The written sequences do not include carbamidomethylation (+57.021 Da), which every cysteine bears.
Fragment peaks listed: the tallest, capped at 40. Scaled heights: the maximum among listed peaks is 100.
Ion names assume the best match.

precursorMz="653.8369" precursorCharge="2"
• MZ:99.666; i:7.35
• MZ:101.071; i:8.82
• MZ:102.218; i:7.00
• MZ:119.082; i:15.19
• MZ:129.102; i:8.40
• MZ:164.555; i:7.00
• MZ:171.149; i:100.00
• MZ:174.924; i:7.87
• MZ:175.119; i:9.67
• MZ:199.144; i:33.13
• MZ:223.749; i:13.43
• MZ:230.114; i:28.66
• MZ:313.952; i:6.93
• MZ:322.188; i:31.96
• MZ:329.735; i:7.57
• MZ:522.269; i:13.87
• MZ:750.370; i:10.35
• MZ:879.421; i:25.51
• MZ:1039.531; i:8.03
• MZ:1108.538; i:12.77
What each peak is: 175.119 (y1+ +R), 322.188 (y2+ +F), 522.269 (y4+ +AE), 750.370 (y6+ +EV), 879.421 (y7+ +E), 1108.538 (y9+ +TQ), 199.144 (b2+ +VV), 171.149 (a2+), 230.114 (internal TQ), 101.071 (immonium Q)
Candidate: VVTQEEVAEFR [99%]
Modified residues: none; Molecular formula: C57H91N15O20; Error: +2.1 ppm; Intensity explained: 76%; Cleavages seen: 6 of 10; Protein match: General negative regulator of transcription subunit 4 (SMACR_00657, A0A8S9A001); Position in protein: 71-81; Species: Sordaria macrospora; Observed mass: 1305.659 Da; Residues the ladder does not order: T3-Q4, E6-V7, A8-E9

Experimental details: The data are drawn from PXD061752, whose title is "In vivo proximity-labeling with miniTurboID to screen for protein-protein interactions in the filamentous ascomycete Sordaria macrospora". Sample origin: Sordaria macrospora. The sample: material: mycelium, biotin affinity-enriched proteins; medium: Biomalt maize medium. Digested with trypsin. Instrument: Q Exactive HF. Fragment peaks have been charge-reduced to 1+ wherever their charge could be determined.